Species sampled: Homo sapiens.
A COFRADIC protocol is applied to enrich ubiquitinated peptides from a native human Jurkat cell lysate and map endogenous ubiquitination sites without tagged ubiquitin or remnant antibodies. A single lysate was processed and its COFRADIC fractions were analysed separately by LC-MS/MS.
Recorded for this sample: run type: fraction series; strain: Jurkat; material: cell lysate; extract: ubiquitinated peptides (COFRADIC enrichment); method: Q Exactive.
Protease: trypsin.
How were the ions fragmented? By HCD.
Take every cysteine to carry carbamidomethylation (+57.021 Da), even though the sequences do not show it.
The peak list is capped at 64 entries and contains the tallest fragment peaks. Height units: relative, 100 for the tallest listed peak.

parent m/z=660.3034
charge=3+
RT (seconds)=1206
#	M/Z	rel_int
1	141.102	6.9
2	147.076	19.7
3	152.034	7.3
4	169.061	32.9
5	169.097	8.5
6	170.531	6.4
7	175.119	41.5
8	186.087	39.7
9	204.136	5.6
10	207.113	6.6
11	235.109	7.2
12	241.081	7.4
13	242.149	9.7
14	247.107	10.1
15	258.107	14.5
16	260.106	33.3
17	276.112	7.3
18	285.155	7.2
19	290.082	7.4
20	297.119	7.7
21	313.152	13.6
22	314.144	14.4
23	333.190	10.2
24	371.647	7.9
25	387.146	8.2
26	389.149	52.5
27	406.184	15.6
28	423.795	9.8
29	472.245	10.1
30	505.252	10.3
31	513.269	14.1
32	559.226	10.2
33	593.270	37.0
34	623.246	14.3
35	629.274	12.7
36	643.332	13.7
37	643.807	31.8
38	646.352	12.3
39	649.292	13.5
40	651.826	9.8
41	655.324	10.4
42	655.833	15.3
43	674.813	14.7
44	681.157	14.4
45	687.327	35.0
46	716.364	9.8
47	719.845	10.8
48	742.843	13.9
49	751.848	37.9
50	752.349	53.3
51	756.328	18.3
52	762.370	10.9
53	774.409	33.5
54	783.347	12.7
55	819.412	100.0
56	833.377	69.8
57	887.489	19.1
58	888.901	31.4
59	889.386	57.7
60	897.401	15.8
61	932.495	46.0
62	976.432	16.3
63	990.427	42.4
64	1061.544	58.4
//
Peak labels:
  175.12 y1 +R
  333.19 y3 +SA
  646.35 y6 +AEL
  774.41 y7 +Q
  887.49 y8 +I
  643.81 y11(2+) +M[Oxidation]DH
  687.33 y12(2+) +S
  751.85 y13(2+) +E
  833.38 y14(2+) +Y
  897.40 y15(2+) +Q
  186.09 b2 +GQ
  314.14 b3 +Q
  655.32 y12-CH4SO(2+)
  719.85 y13-CH4SO(2+)
  742.84 y13-H2O(2+)
  888.90 y15-NH3(2+)
  169.06 b2-NH3
  297.12 b3-NH3
  752.35 y13(2+) 13C
Match: GQQYESM[Oxidation]DHIQAELSAR, 99%
PTMs: oxidation on M7
Monoisotopic mass: 1977.8851 Da
Mass error: +1.7 ppm
Explained intensity: 38%